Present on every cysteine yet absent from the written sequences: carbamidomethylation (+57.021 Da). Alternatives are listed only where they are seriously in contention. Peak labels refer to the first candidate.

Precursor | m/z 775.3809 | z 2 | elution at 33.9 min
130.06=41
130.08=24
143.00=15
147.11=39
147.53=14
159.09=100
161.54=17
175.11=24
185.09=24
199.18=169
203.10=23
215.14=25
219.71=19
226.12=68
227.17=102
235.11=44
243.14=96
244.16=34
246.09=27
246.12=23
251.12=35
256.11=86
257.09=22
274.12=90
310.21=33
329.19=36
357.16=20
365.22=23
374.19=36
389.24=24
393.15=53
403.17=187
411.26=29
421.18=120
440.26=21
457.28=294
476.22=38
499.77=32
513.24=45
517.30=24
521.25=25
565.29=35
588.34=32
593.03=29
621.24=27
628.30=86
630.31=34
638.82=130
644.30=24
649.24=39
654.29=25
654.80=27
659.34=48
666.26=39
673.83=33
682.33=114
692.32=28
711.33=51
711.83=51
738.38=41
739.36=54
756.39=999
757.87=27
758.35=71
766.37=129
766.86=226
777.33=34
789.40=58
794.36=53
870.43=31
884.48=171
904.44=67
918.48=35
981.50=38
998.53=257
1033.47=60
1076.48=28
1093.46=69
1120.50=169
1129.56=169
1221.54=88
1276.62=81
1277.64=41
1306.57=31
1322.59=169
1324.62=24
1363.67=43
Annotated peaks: y1 = 147.11, y2 = 244.16, y4 = 457.28, y6 = 659.34, y7 = 756.39, y8 = 884.48, y9 = 998.53, y9^2 = 499.77, y10 = 1129.56, y10^2 = 565.29, y11 = 1276.62, y11^2 = 638.82, y12 = 1363.67, y12^2 = 682.33, b2 = 274.12, b3 = 421.18, b5 = 666.26, b6 = 794.36, b9 = 1093.46, b11 = 1306.57, y1-NH3 = 130.08, y4-NH3 = 440.26, y7-H2O = 738.38, y7-NH3 = 739.36, y9-NH3 = 981.50, y11-NH3^2 = 630.31, y12-NH3^2 = 673.83, b2-H2O = 256.11, b3-H2O = 403.17, b5-NH3 = 649.24, b6-NH3 = 777.33, a2 = 246.12, precursor-H2O^2 = 766.37, precursor-NH3^2 = 766.86, PS internal = 185.09, SF internal = 235.11, NK internal = 243.14, MN internal = 246.09, FMN internal = 393.15, FMNK internal = 521.25, imm(W) = 159.09
Peptide candidates:
* WSFMNKPSDGRPK - very high
Modified residues: none
Formula: C69H104N20O19S
Precursor mass error: -2.2 ppm
Explained intensity: 66%
Bond coverage: 10 of 12
Protein: NADH dehydrogenase [ubiquinone] flavoprotein 1, mitochondrial (NDUFV1, P49821)
Position in protein: 99-111
Neutral mass: 1548.747 Da
Probable co-eluting peptide: ILTTSEDSNAQEIK, 2+, precursor 774.89. Ions: b2 = 227.17, y3 = 389.24, y7 = 789.40, y9 = 1033.47, y10 = 1120.50, y11 = 1221.54, y12 = 1322.59

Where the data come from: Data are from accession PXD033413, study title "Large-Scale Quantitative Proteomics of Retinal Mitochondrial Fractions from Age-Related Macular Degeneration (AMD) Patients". Sampled organism(s): Homo sapiens. Recorded for this sample: material: retinal pigment epithelium, organelle-enriched fraction; clinical group: early AMD (Minnesota Grading System stage 2). The sample was digested using trypsin. Acquisition was done on Orbitrap Fusion Lumos.